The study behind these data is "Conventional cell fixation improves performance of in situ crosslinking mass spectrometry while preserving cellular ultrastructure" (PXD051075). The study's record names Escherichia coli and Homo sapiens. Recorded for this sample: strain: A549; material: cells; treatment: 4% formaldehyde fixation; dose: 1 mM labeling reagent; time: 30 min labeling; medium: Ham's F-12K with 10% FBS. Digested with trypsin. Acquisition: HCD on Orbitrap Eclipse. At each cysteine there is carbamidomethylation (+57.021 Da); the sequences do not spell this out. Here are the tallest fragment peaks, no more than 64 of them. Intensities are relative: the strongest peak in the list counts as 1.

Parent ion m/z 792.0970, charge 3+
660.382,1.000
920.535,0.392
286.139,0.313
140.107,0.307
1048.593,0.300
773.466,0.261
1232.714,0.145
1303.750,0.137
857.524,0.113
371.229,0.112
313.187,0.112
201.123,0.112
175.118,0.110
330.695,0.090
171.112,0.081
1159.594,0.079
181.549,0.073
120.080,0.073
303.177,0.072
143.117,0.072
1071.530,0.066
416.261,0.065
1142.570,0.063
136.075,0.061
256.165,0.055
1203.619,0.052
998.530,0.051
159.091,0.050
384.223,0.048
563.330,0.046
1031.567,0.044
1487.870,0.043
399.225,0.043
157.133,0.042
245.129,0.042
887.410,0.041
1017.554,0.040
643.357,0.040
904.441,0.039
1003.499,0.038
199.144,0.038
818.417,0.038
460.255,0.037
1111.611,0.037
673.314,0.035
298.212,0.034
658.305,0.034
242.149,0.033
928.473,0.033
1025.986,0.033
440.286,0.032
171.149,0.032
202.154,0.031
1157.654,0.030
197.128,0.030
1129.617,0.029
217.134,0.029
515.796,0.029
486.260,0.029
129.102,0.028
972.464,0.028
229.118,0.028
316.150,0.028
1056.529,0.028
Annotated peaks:
* 175.118 = y1 +R
* 303.177 = y2 +Q
* 416.261 = y3 +L
* 563.330 = y4 +F
* 660.382 = y5 +P
* 330.695 = y5++
* 773.466 = y6 +L
* 920.535 = y7 +F
* 1048.593 = y8 +Q
* 1232.714 = y9 +K[Propionyl]
* 1303.750 = y10 +A
* 1487.870 = y11 +K[Propionyl]
* 171.112 = b2 +VA
* 286.139 = b3 +D
* 399.225 = b4 +I
* 486.260 = b5 +S
* 658.305 = b7 +GD
* 887.410 = b9 +TQ
* 1071.530 = b10 +K[Propionyl]
* 1142.570 = b11 +A
* 643.357 = y5-NH3
* 1031.567 = y8-NH3
* 143.117 = a2
* 371.229 = a4
* 201.123 = int. IS
* 217.134 = int. PF-CO
* 229.118 = int. DI
* 242.149 = int. LQ
* 245.129 = int. PF
* 256.165 = int. K[Propionyl]A
* 313.187 = int. QK[Propionyl]
* 316.150 = int. DIS
* 384.223 = int. QK[Propionyl]A
* 440.286 = int. K[Propionyl]AK[Propionyl]
* 460.255 = int. K[Propionyl]QF
* 120.080 = imm. F
Top candidate: VADISGDTQK[Propionyl]AK[Propionyl]QFLPFLQR
Estimated probability: 0.90
Modified residues: propionylation on K10 and propionylation on K12
Elemental formula: C108H172N28O32
Theoretical neutral mass: 2373.2692 Da
Matched intensity: 74%
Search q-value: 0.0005
Source protein: Staphylococcal nuclease domain-containing protein 1 (SND1, Q7KZF4)